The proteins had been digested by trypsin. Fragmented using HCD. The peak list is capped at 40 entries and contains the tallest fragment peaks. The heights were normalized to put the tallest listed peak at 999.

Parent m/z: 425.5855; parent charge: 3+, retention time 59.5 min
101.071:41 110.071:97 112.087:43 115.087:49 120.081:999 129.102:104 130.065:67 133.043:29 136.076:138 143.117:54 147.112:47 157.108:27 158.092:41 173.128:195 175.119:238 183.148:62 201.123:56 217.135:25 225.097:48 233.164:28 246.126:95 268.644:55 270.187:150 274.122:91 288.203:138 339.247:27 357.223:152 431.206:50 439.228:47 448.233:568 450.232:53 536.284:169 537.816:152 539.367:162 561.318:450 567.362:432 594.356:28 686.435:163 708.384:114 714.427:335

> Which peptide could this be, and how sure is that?
SLRPLFLC(+57.02)LR (firm, 99%)

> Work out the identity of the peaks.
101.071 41 ?
110.071 97 ?
112.087 43 imm(R-NH3)
115.087 49 ?
120.081 999 imm(F)
129.102 104 ?
130.065 67 ?
133.043 29 imm(C(cam))
136.076 138 ?
143.117 54 ?
147.112 47 ?
157.108 27 y(1)-H2O
158.092 41 y(1)-NH3
173.128 195 a(2)
175.119 238 y(1)
183.148 62 ?
201.123 56 b(2)
217.135 25 ?
225.097 48 ?
233.164 28 ?
246.126 95 internal LC(+57.02)-CO
268.644 55 ?
270.187 150 ?
274.122 91 internal LC(+57.02)
288.203 138 y(2)
339.247 27 ?
357.223 152 b(3)
431.206 50 y(3)-NH3
439.228 47 ?
448.233 568 y(3)
450.232 53 ?
536.284 169 ?
537.816 152 y(8)++
539.367 162 a(5)
561.318 450 y(4)
567.362 432 b(5)
594.356 28 y(9)++
686.435 163 a(6)
708.384 114 y(5)
714.427 335 b(6)

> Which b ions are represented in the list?
b2, b3, b5 and b6.

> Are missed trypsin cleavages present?
No missed sites.